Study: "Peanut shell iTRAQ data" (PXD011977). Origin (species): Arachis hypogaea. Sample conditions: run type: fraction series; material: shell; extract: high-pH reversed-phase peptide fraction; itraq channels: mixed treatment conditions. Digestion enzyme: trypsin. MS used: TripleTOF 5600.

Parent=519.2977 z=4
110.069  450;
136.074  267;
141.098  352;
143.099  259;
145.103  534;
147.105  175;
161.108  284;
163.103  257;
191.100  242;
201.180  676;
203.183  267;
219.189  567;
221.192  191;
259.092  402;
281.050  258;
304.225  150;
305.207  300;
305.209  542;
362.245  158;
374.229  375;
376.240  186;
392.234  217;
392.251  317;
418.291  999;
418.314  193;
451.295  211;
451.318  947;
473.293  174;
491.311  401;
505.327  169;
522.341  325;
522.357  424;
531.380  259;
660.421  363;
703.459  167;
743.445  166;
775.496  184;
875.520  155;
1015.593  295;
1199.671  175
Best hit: [iTRAQ8plex]-LLETNPTVENHAK[iTRAQ8plex]
How sure: confident, 99%
Mods: an iTRAQ 8-plex tag on the N-terminus and an iTRAQ 8-plex tag on K13; Molecular formula: C77[13C]14H152N24[15N]2O28; Theoretical neutral mass: 2073.1680 Da; Precursor mass error: -3.0 ppm; Backbone bonds with an ion: 6 of 12; Precursor neutral mass: 2073.162 Da; Residues whose order the peaks leave open: T4-N5, P6-H11
Fragment ions:
110.069  immonium H
418.291  b(1)
451.318  y(1)
505.327  y(2)-NH3
522.357  y(2)
531.380  b(2)
660.421  b(3)
875.520  b(5)
1199.671  y(8)